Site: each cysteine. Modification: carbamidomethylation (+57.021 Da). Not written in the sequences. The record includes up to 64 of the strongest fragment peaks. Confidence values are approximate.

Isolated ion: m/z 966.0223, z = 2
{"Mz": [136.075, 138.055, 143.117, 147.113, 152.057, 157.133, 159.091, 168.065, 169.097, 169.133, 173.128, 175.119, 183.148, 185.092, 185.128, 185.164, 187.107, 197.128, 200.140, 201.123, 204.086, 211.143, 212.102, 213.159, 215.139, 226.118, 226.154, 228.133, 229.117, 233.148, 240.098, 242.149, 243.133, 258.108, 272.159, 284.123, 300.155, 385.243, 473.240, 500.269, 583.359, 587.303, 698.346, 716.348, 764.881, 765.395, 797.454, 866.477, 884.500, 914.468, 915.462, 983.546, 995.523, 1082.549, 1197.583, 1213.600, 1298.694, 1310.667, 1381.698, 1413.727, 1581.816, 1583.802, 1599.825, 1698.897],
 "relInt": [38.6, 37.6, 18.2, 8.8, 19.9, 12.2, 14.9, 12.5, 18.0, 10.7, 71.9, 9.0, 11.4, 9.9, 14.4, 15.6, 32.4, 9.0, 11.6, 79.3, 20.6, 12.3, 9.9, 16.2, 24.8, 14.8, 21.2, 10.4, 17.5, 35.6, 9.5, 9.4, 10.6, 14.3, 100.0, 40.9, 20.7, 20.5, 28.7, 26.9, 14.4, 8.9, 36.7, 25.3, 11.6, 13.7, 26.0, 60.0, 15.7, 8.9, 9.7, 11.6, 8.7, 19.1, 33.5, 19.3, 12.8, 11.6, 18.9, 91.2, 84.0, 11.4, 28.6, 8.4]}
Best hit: SIALDSEPKPFIDVSVIT, 99%
Modifications: none; Monoisotopic mass: 1930.0299 Da; Precursor mass error: +0.1 ppm; Explained intensity: 56%; From protein: Intermembrane lipid transfer protein VPS13C (Vps13c, Q8BX70); Species: Mus musculus; Measured neutral mass: 1930.030 Da; Termini: one end was not made by the enzyme
Peak assignments: {"y2": 233.148, "b2": 201.123, "b3": 272.159, "b4": 385.243, "b5": 500.269, "b6": 587.303, "b7": 716.348, "b12": 1298.694, "b13": 1413.727, "b15": 1599.825, "b16": 1698.897, "y2-H2O": 215.139, "y14-NH3++": 765.395, "b15-H2O": 1581.816, "a2": 173.128, "internal IA-CO": 157.133, "internal VS-H2O": 169.097, "internal IA": 185.128, "internal VI-CO": 185.164, "internal VS": 187.107, "internal VI": 213.159, "internal PK": 226.154, "internal LD": 229.117, "internal ALD": 300.155, "internal PFID": 473.240, "internal PKPFI": 583.359}

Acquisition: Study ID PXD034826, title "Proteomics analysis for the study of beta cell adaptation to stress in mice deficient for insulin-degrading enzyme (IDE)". The sample derives from Mus musculus. The study asks how deficiency of insulin-degrading enzyme (IDE) affects protein homeostasis and the unfolded protein response in pancreatic beta cells. Islets from three IDE knockout and three wild-type non-obese diabetic (NOD) mice were compared by label-free proteomics, each sample injected three times. Sample details: strain: NOD; material: pancreatic islets. Digested with trypsin. Note that the instrument was timsTOF. Processing: isotope clusters collapsed and converted to charge 1; other peaks left as measured.